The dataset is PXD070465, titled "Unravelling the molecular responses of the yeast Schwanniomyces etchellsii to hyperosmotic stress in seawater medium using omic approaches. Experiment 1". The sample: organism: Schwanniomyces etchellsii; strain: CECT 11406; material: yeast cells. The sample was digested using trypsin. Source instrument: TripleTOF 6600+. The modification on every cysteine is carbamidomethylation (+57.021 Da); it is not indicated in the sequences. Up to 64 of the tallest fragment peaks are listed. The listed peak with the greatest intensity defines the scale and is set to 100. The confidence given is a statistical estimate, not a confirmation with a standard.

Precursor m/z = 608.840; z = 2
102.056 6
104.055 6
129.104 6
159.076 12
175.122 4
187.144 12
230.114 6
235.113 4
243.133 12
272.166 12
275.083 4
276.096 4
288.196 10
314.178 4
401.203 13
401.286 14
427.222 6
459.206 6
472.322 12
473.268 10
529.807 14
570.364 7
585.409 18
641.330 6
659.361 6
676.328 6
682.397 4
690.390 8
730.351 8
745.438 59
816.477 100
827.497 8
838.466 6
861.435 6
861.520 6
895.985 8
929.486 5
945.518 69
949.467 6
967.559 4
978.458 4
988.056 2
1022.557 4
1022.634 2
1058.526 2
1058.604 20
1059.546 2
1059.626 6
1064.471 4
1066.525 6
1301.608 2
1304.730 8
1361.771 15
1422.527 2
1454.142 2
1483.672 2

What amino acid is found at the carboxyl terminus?
Residue: arginine (R).

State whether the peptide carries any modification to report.
None.

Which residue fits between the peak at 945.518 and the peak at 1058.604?
The gap amounts to 113.086; the matching residue is leucine or isoleucine (L/I) at residue mass 113.084.

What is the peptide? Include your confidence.
  SALEACIAILR, 0.99

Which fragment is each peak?
imm E = 102.06, b2 = 159.08, y1 = 175.12, internal-LE = 243.13, b3 = 272.17, b4 = 401.20, y3 = 401.29, y4 = 472.32, y8(2+) = 473.27, y9(2+) = 529.81, y5 = 585.41, y6 = 745.44, y7 = 816.48, b9 = 929.49, y8 = 945.52, y9 = 1058.60

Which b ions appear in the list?
b2, b3, b4 and b9.

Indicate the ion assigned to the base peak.
m/z 816.477 = y7; the last 7 residues (ACIAILR), charge 1+.

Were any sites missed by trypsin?
None.

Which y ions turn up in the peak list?
y1, y3, y4, y5, y6, y7, y8 and y9.